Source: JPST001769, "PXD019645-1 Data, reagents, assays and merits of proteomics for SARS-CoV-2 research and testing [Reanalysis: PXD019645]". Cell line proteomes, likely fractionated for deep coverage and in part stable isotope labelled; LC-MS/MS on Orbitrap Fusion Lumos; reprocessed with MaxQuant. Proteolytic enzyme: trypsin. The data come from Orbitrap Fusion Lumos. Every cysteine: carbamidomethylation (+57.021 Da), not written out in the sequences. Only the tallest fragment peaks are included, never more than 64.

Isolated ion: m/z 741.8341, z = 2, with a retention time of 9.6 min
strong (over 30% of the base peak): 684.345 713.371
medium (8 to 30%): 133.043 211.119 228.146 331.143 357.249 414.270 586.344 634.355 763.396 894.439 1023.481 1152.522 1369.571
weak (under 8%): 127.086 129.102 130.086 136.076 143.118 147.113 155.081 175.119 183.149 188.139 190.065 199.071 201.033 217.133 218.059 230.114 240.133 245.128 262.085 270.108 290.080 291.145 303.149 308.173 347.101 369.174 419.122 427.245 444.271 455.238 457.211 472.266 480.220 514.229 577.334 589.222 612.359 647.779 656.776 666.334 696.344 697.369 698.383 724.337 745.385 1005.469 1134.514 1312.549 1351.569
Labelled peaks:
y1: 147.113
y3: 357.249
y4: 414.270
y5: 577.334
y6: 634.355
y7: 763.396
y8: 894.439
y9: 1023.481
y10: 1152.522
y11: 1312.549
y11++: 656.776
y12: 1369.571
b3: 331.143
b5: 589.222
y1-H2O: 129.102
y1-NH3: 130.086
y7-H2O: 745.385
y9-H2O: 1005.469
y10-H2O: 1134.514
y11-H2O++: 647.779
y12-H2O: 1351.569
a2: 143.118
a3: 303.149
int(GCE): 347.101
int(CEE): 419.122
imm. C(cam): 133.043
imm. Y: 136.076
ID: LGCEEMEGYGPLK
Certainty: 99%
Also possible: none
PTMs: only the fixed ones; Formula: C63H99N15O22S2; Monoisotopic mass: 1481.6531 Da; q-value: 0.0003